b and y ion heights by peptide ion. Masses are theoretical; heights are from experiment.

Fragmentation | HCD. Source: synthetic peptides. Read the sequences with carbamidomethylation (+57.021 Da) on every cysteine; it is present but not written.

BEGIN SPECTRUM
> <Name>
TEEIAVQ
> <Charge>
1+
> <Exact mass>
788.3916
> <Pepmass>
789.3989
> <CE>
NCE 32
| 147.0764 | 35 | (y1)
| 231.0975 | 47 | (b2)
| 246.1448 | 22 | (y2)
| 317.1819 | 5 | (y3)
| 360.1401 | 100 | (b3)
| 473.2242 | 25 | (b4)
| 544.2613 | 24 | (b5)
END SPECTRUM

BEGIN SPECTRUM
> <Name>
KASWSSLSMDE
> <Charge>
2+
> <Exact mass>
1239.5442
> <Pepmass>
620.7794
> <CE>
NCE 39
| 148.0604 | 78 | (y1)
| 200.1394 | 9 | (b2)
| 263.0874 | 100 | (y2)
| 287.1714 | 12 | (b3)
| 394.1279 | 5 | (y3)
| 424.2191 | 2 | (b8(2+))
| 473.2507 | 8 | (b4)
| 481.1599 | 2 | (y4)
| 560.2827 | 7 | (b5)
| 647.3148 | 13 | (b6)
| 760.3988 | 10 | (b7)
| 847.4308 | 11 | (b8)
| 978.4713 | 1 | (b9)
| 1093.4983 | 2 | (b10)
END SPECTRUM

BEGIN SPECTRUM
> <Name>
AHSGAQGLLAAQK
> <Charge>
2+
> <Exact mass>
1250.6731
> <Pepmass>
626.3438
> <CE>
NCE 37
| 147.1128 | 12 | (y1)
| 209.1033 | 100 | (b2)
| 275.1714 | 8 | (y2)
| 296.1353 | 14 | (b3)
| 305.1406 | 2 | (b7(2+))
| 346.2085 | 16 | (y3)
| 353.1568 | 4 | (b4)
| 361.6826 | 4 | (b8(2+))
| 417.2456 | 21 | (y4)
| 418.2247 | 4 | (b9(2+))
| 424.1939 | 5 | (b5)
| 530.3297 | 11 | (y5)
| 552.2525 | 4 | (b6)
| 590.8253 | 5 | (y12(2+))
| 609.2739 | 8 | (b7)
| 643.4138 | 2 | (y6)
| 700.4352 | 7 | (y7)
| 722.3580 | 16 | (b8)
| 828.4938 | 2 | (y8)
| 835.4421 | 8 | (b9)
| 899.5309 | 2 | (y9)
| 906.4792 | 6 | (b10)
| 956.5524 | 6 | (y10)
| 977.5163 | 2 | (b11)
| 1043.5844 | 14 | (y11)
END SPECTRUM

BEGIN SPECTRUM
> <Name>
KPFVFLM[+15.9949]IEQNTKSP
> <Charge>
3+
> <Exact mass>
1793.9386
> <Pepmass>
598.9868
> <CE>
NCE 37
| 116.0706 | 100 | (y1)
| 203.1026 | 53 | (y2)
| 226.1550 | 14 | (b2)
| 310.1837 | 3 | (b5(2+))
| 331.1976 | 14 | (y3)
| 366.7258 | 3 | (b6(2+))
| 373.2234 | 16 | (b3)
| 432.2453 | 8 | (y4)
| 440.2435 | 9 | (b7(2+))
| 472.2918 | 28 | (b4)
| 546.2882 | 8 | (y5)
| 619.3602 | 68 | (b5)
| 674.3468 | 9 | (y6)
| 732.4443 | 97 | (b6)
| 803.3893 | 8 | (y7)
| 879.4797 | 31 | (b7)
| 992.5638 | 9 | (b8)
| 1121.6063 | 7 | (b9)
END SPECTRUM

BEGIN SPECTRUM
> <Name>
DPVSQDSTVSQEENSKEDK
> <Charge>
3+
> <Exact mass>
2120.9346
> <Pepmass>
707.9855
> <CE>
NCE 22
| 213.0870 | 7 | (b2)
| 262.1397 | 2 | (y2)
| 312.1554 | 18 | (b3)
| 399.1874 | 5 | (b4)
| 527.2460 | 2 | (b5)
| 597.2676 | 3 | (y10(2+))
| 642.2729 | 1 | (b6)
| 697.3257 | 2 | (y12(2+))
| 740.8417 | 7 | (y13(2+))
| 798.3552 | 16 | (y14(2+))
| 862.3845 | 18 | (y15(2+))
| 905.9005 | 100 | (y16(2+))
| 929.4211 | 1 | (b9)
| 930.9083 | 2 | (b17(2+))
| 955.4347 | 20 | (y17(2+))
| 978.4374 | 1 | (y8)
| 988.4218 | 1 | (b18(2+))
| 1193.5281 | 2 | (y10)
END SPECTRUM

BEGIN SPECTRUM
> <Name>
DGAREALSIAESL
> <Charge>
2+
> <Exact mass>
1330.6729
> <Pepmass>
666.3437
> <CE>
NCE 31
| 132.1019 | 34 | (y1)
| 173.0557 | 2 | (b2)
| 219.1339 | 100 | (y2)
| 348.1765 | 8 | (y3)
| 400.1939 | 4 | (b4)
| 400.6985 | 17 | (b8(2+))
| 419.2137 | 6 | (y4)
| 457.2405 | 12 | (b9(2+))
| 492.7591 | 15 | (b10(2+))
| 557.2804 | 2 | (b11(2+))
| 600.2736 | 8 | (b6)
| 713.3577 | 34 | (b7)
| 800.3897 | 78 | (b8)
| 913.4738 | 87 | (b9)
| 984.5109 | 71 | (b10)
| 1113.5535 | 79 | (b11)
| 1200.5854 | 9 | (b12)
END SPECTRUM

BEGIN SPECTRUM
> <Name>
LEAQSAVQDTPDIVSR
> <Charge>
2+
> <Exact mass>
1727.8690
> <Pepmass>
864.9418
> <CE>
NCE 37
| 175.1190 | 26 | (y1)
| 243.1339 | 100 | (b2)
| 262.1510 | 24 | (y2)
| 314.1711 | 29 | (b3)
| 361.2194 | 26 | (y3)
| 442.2296 | 5 | (b4)
| 474.3035 | 92 | (y4)
| 529.2617 | 3 | (b5)
| 589.3304 | 7 | (y5)
| 600.2988 | 4 | (b6)
| 686.3832 | 53 | (y6)
| 699.3672 | 4 | (b7)
| 787.4308 | 97 | (y7)
| 902.4578 | 39 | (y8)
| 1030.5164 | 52 | (y9)
| 1129.5848 | 46 | (y10)
| 1200.6219 | 26 | (y11)
| 1287.6539 | 38 | (y12)
| 1415.7125 | 4 | (y13)
| 1486.7496 | 6 | (y14)
END SPECTRUM

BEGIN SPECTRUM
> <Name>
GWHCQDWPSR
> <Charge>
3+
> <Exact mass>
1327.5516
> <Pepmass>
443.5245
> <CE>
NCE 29
| 175.1190 | 15 | (y1)
| 180.1055 | 13 | (y3(2+))
| 244.1080 | 2 | (b2)
| 262.1510 | 10 | (y2)
| 359.2037 | 100 | (y3)
| 381.1670 | 7 | (b3)
| 392.6452 | 2 | (b6(2+))
| 543.2327 | 2 | (y8(2+))
| 545.2831 | 12 | (y4)
| 660.3100 | 3 | (y5)
| 669.2562 | 3 | (b5)
| 784.2831 | 17 | (b6)
END SPECTRUM

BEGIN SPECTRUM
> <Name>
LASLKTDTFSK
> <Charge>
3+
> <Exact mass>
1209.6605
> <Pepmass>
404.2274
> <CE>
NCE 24
| 147.1128 | 5 | (y1)
| 185.1284 | 19 | (b2)
| 234.1448 | 8 | (y2)
| 381.2133 | 3 | (y3)
| 413.7189 | 17 | (y7(2+))
| 470.2609 | 9 | (y8(2+))
| 482.2609 | 9 | (y4)
| 513.7769 | 95 | (y9(2+))
| 549.2955 | 100 | (y10(2+))
| 597.2878 | 5 | (y5)
| 698.3356 | 27 | (y6)
| 826.4305 | 19 | (y7)
END SPECTRUM

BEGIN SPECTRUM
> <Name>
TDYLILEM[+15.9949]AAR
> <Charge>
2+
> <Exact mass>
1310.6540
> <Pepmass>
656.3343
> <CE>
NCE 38
| 175.1190 | 28 | (y1)
| 217.0819 | 97 | (b2)
| 246.1561 | 10 | (y2)
| 317.1932 | 12 | (y3)
| 380.1452 | 100 | (b3)
| 464.2286 | 11 | (y4)
| 493.2293 | 12 | (b4)
| 593.2712 | 18 | (y5)
| 606.3134 | 2 | (b5)
| 706.3552 | 32 | (y6)
| 819.4393 | 22 | (y7)
| 932.5234 | 7 | (y8)
| 1095.5867 | 2 | (y9)
END SPECTRUM

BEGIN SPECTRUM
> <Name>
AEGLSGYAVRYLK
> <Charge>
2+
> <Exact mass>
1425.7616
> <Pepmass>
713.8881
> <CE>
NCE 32
| 147.1128 | 13 | (y1)
| 201.0870 | 36 | (b2)
| 258.1085 | 81 | (b3)
| 260.1969 | 6 | (y2)
| 371.1925 | 8 | (b4)
| 423.2602 | 5 | (y3)
| 456.7687 | 2 | (y7(2+))
| 458.2245 | 4 | (b5)
| 485.2794 | 5 | (y8(2+))
| 502.7616 | 3 | (b10(2+))
| 515.2460 | 1 | (b6)
| 528.7955 | 17 | (y9(2+))
| 579.3613 | 13 | (y4)
| 584.2933 | 1 | (b11(2+))
| 585.3375 | 7 | (y10(2+))
| 613.8482 | 29 | (y11(2+))
| 678.4297 | 9 | (y5)
| 749.4669 | 28 | (y6)
| 912.5302 | 16 | (y7)
| 969.5516 | 51 | (y8)
| 1004.5160 | 5 | (b10)
| 1056.5836 | 100 | (y9)
| 1167.5793 | 6 | (b11)
| 1169.6677 | 5 | (y10)
| 1226.6892 | 24 | (y11)
| 1280.6633 | 7 | (b12)
END SPECTRUM

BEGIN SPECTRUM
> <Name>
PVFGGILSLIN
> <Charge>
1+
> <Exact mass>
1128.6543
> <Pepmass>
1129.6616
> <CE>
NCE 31
| 197.1284 | 21 | (b2)
| 344.1969 | 17 | (b3)
| 458.2398 | 54 | (b5)
| 571.3239 | 100 | (b6)
| 684.4079 | 61 | (b7)
| 771.4399 | 34 | (b8)
| 884.5240 | 25 | (b9)
END SPECTRUM

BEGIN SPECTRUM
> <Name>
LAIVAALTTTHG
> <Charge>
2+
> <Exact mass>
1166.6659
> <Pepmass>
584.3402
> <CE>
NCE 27
| 185.1284 | 43 | (b2)
| 213.0982 | 13 | (y2)
| 298.2125 | 57 | (b3)
| 314.1459 | 7 | (y3)
| 397.2809 | 16 | (b4)
| 415.1936 | 13 | (y4)
| 435.7376 | 3 | (y9(2+))
| 468.3181 | 12 | (b5)
| 492.2797 | 7 | (y10(2+))
| 516.2413 | 30 | (y5)
| 539.3552 | 13 | (b6)
| 629.3253 | 29 | (y6)
| 652.4392 | 2 | (b7)
| 700.3624 | 57 | (y7)
| 771.3995 | 100 | (y8)
| 870.4680 | 64 | (y9)
| 983.5520 | 21 | (y10)
| 1054.5891 | 7 | (y11)
END SPECTRUM